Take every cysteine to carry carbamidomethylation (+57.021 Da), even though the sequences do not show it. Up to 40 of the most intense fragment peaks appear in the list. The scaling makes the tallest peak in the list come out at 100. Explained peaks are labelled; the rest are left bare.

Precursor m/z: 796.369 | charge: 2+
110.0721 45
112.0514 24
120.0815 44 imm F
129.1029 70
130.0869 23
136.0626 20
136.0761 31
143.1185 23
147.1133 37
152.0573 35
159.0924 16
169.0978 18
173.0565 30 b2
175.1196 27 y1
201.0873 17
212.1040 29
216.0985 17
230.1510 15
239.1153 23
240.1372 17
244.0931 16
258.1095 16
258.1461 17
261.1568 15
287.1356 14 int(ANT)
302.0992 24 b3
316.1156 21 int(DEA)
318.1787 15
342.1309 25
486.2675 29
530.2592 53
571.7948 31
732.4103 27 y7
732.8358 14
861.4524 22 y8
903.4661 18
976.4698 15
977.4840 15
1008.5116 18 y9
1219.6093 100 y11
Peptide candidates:
1. GDEAPNFEANTTIGR - very strong, 99%
Modifications: none
Chemical formula: C66H102N20O26
Calculated mass: 1590.7274 Da
Protein match: Peroxiredoxin-6 (Prdx6, O08709)
Position in protein: 8-22
Observed mass: 1590.723 Da
Residues the ladder does not order: G1-D2, P5-N6, A9-G14

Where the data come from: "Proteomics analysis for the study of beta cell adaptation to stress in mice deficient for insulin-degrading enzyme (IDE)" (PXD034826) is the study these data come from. The sample was sourced from Mus musculus. Conditions of this sample: strain: NOD; material: pancreatic islets. The proteins underwent trypsin digestion. Instrument | timsTOF. Peaks come from MaxQuant's processed lists, in which most multiply charged fragments are given as 1+.